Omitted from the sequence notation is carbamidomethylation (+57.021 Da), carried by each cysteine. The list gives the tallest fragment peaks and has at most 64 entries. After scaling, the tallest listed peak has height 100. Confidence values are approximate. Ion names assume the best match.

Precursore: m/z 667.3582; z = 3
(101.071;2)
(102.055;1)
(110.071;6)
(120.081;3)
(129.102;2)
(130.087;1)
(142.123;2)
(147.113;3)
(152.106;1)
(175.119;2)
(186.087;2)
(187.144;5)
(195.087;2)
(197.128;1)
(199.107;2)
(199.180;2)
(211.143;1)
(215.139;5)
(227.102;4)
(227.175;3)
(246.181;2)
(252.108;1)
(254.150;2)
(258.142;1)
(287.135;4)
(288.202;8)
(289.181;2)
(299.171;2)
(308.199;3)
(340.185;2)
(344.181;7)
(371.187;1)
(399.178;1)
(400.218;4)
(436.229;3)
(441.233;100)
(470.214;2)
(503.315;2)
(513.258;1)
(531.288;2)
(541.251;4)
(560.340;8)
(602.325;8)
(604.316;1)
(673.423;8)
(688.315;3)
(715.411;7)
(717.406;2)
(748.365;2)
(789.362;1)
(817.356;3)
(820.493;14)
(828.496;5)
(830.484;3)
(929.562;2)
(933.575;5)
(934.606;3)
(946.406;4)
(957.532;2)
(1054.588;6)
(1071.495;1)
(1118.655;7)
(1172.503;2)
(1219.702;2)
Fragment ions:
| m/z | ion |
|---|---|
| 110.071 | imm. H |
| 147.113 | y1 |
| 436.229 | b4 |
| 830.484 | b8 |
| 929.562 | b9 |
| 101.071 | imm. Q |
| 129.102 | y1-H2O |
| 748.365 | y6 |
| 717.406 | b7 |
| 195.087 | b2 |
| 102.055 | imm. E |
| 604.316 | b6 |
| 130.087 | y1-NH3 |
| 1071.495 | y8 |
| 258.142 | y2-NH3 |
Sequence: HGLQPALLVHWAECLQK
Assignment confidence: 0.90
Modified residues: only the fixed ones | Chemical formula: C91H142N26O23S | Monoisotopic mass: 1999.0462 Da | Bond coverage: 8 of 16 | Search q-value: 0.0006 | Stretches of unproven order: H1-G2, L3-Q4, P5-A6, H10-W11, A12-Q16

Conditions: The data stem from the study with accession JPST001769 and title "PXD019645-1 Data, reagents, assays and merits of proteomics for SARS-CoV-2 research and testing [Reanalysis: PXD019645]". The digest was prepared with trypsin. Acquired on Orbitrap Fusion Lumos.